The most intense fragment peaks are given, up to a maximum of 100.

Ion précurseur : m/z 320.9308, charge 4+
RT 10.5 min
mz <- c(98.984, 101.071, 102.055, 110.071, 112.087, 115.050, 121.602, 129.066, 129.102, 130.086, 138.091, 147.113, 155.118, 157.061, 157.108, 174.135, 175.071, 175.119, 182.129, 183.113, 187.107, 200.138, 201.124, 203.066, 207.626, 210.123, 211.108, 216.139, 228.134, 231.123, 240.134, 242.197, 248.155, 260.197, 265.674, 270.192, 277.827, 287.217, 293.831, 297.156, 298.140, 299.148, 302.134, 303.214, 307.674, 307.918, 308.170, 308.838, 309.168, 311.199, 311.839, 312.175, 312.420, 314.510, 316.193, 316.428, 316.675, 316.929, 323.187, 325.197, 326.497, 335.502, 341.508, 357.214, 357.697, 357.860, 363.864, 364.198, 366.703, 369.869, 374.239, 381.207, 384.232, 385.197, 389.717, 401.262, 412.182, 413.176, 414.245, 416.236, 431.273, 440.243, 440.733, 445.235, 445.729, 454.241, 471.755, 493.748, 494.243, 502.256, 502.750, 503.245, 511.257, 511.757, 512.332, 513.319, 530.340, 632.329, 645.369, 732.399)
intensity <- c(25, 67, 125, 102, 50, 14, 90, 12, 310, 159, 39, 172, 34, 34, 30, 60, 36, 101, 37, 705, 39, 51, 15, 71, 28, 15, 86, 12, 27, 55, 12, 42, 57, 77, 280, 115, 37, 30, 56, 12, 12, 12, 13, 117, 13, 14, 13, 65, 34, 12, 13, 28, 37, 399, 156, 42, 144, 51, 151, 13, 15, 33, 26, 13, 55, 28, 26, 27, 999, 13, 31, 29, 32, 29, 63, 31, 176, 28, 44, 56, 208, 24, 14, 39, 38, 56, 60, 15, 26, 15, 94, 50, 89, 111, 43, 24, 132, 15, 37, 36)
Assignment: RLNKHEENLK - confident
Elemental formula: C54H93N19O17 | Monoisotopic mass: 1279.6997 Da | Precursor mass error: -4.4 ppm | Intensity explained: 31% | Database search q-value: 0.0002 | Protein's organism: Homo sapiens
Peak labels: y1 +K = 147.11; y2 +L = 260.20; y3 +N = 374.24; y5 +EE = 632.33; y6²⁺ +H = 385.20; b2 +RL = 270.19; b3 +N = 384.23; b4 +K = 512.33; b5²⁺ +H = 325.20; b6²⁺ +E = 389.72; b7²⁺ +E = 454.24; b8²⁺ +N = 511.26; y1-H2O = 129.10; y1-NH3 = 130.09; y3-NH3 = 357.21; y7-H2O²⁺ = 440.24; y7-NH3²⁺ = 440.73; b4-NH3²⁺ = 248.16; b5-H2O²⁺ = 316.19; b6-NH3²⁺ = 381.21; b7-H2O²⁺ = 445.24; b7-NH3²⁺ = 445.73; b8-H2O²⁺ = 502.26; b8-NH3²⁺ = 502.75; a2 = 242.20; parent-H2O⁴⁺ = 316.43; parent-NH3⁴⁺ = 316.68; immonium E = 102.06; immonium H = 110.07; immonium R-NH3 = 112.09; b8²⁺+i = 511.76

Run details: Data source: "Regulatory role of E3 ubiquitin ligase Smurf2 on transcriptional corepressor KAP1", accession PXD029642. The sample was sourced from Homo sapiens. The sample: strain: HEK293T; material: cells; genotype: FLAG-KAP1 overexpression. The proteins had been digested by trypsin. Spectra were acquired by HCD fragmentation; the instrument was Q Exactive.